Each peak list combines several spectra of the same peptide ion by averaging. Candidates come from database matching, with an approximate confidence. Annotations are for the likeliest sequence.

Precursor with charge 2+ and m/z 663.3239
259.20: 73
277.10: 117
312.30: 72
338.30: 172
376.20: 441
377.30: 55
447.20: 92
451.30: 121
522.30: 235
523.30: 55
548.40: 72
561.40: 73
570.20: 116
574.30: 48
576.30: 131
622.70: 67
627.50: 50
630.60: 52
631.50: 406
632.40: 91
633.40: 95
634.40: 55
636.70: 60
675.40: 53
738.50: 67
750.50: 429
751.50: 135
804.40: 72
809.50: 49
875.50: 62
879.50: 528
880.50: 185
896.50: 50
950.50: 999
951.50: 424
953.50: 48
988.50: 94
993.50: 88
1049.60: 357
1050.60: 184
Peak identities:
| m/z | ion |
|---|---|
| 950.50 | y8+ |
| 879.50 | y7+ |
| 376.20 | b3+ |
| 750.50 | y6+ |
| 951.50 | y8+ M+1 |
| 1049.60 | y9+ |
| 522.30 | y4+ |
| 880.50 | y7+ M+1 |
| 1050.60 | y9+ M+1 |
| 338.30 | y2+ |
| 751.50 | y6+ M+1 |
| 576.30 | b5+ |
| 451.30 | y3+ |
| 277.10 | b2+ |
| 633.40 | y5-H2O+ |
| 988.50 | b9+ |
| 447.20 | b4+ |
| 259.20 | b2-H2O+ |
| 804.40 | b7+ |
| 875.50 | b8+ |
| 377.30 | b3+ M+1 |
| 523.30 | y4+ M+1 |
| 675.40 | b6+ |
Hits:
  M[+15.9949]EVAEVEALYR (prob. 0.99)
Modified residues: oxidation on M1; Formula: C57H92N14O20S; Monoisotopic mass: 1324.6333 Da; Intensity explained: 78%; Bonds covered: 8 of 10; Protein match: Phosphoenolpyruvate synthase regulatory protein (ppsR, P0A8A4)

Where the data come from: Organism(s): Escherichia coli. Fragment ions were generated by CID. Fragment masses are of low resolution, good to about 0.5 m/z.